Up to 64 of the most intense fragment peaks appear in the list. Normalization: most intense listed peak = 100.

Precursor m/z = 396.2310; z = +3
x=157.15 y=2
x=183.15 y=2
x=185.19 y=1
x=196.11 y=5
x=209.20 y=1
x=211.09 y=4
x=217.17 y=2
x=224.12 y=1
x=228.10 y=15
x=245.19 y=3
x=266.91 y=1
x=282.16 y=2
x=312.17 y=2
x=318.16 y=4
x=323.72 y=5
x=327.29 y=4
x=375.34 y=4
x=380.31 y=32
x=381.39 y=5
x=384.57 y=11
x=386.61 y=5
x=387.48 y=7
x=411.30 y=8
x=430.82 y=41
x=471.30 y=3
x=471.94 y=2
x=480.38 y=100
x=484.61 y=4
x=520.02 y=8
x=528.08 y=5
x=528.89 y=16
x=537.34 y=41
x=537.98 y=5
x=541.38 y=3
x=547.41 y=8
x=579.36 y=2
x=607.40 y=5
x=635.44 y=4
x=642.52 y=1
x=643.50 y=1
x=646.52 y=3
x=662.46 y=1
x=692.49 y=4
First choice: LNVTLNDAAKK
Estimated probability: 0.99
Modifications: none
Intensity explained: 67%
Cleavages seen: 5 of 10
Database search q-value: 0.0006
Protein: Mannosyl-glycoprotein endo-beta-N-acetylglucosamidase (NWMN_1667, A0A0H3KH72)
Protein's organism: Staphylococcus aureus
Order not shown by the fragments: N6-K11
Assignments:
- 646.52: y6
- 323.72: y6++
- 380.31: y7++
- 430.82: y8++
- 480.38: y9++
- 537.34: y10++
- 228.10: b2
- 327.29: b3
- 541.38: b5
- 211.09: b2-NH3
- 411.30: b4-NH3

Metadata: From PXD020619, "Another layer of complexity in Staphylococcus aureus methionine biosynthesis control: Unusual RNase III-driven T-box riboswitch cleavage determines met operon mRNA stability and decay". The biological material was derived from Staphylococcus aureus subsp. aureus str. Newman. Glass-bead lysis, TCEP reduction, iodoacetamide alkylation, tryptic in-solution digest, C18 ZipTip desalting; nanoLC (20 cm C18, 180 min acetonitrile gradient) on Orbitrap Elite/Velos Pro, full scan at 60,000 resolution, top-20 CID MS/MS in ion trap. Conditions of this sample: strain: Newman; material: cells; medium: chemically defined medium without methionine; treatment: methionine addition after methionine deprivation; dose: 10 mM methionine. Protein cleavage by trypsin. Fragments were measured at unit resolution, so match them within 0.5 m/z.